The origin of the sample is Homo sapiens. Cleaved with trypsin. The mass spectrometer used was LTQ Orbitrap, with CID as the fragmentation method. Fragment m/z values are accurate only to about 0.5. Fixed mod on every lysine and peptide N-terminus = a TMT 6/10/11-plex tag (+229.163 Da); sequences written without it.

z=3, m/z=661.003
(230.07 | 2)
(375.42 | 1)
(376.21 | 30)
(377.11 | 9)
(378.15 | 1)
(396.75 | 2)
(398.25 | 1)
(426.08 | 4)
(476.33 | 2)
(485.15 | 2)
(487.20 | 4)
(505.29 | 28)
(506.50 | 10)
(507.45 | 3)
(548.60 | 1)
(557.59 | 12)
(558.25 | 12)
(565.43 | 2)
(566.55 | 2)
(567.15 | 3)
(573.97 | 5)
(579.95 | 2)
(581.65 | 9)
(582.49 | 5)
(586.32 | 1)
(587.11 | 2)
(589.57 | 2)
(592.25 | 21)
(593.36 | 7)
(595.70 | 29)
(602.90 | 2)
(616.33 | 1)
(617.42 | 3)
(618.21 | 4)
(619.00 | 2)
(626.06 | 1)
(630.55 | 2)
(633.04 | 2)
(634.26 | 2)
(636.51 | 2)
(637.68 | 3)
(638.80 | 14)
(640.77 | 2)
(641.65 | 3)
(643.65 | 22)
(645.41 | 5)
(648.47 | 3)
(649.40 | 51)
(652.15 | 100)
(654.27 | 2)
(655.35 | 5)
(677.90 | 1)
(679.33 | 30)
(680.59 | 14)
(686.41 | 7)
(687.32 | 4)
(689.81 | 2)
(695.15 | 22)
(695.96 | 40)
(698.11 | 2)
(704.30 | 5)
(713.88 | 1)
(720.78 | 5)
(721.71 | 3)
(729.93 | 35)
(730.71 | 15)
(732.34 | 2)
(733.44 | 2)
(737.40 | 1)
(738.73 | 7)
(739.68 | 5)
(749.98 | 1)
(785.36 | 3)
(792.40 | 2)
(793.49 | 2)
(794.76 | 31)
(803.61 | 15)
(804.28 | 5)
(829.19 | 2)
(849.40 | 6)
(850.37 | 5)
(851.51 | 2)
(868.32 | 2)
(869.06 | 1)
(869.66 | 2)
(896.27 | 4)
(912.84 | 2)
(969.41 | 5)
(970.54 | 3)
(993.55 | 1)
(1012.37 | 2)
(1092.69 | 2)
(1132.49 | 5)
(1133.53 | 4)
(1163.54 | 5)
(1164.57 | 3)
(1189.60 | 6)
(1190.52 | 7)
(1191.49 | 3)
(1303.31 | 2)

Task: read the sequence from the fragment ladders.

The neutral mass calculated from the precursor m/z 661.003 and charge 3+ is 1979.987 Da.

y ions: C-terminus first, starting mass water plus a proton (19.018):
y1 376.21: +357.19 = K(+229.16)
y2 505.29: +129.08 = E
y3 592.25: +86.96 = S
y4 679.33: +87.08 = S
y5 792.40: +113.07 = L/I
y6 849.40: +57.00 = G
Last y ion to whole peptide (MH+): 1131.59 = an unresolved gap

b series, N-terminal residue first, counted from a proton (1.007):
b ion 868.32: +867.31 = an unresolved gap
b ion 969.41: +101.09 = T
b ion 1132.49: +163.08 = Y
b ion 1189.60: +57.11 = G

These steps get as far as (867.31 Da)TYGLSSEK, leaving the gaps open. Leu and Ile weigh the same, so both are written L.

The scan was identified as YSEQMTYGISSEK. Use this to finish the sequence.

867.31 = [TMT6plex]-YSEQM (calculated 867.400)
Peptide mass: 1979.992 Da (calculated).

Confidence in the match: 0.99
Peaks accounted for:
m/z 376.21: y1
m/z 377.11: y1 isotope
m/z 396.75: y5^2+
m/z 485.15: b6^2+
m/z 487.20: y2-18
m/z 505.29: y2
m/z 557.59: y8^2+ or b7-18^2+
m/z 592.25: y3
m/z 593.36: y3 isotope
m/z 595.70: b8^2+
m/z 652.15: b9^2+
m/z 679.33: y4
m/z 695.15: b10^2+
m/z 729.93: b11-18^2+
m/z 792.40: y5
m/z 794.76: y12^2+
m/z 803.61: b12^2+
m/z 849.40: y6
m/z 868.32: b5
m/z 969.41: b6
m/z 970.54: b6 isotope
m/z 1132.49: b7
m/z 1133.53: b7 isotope
m/z 1189.60: b8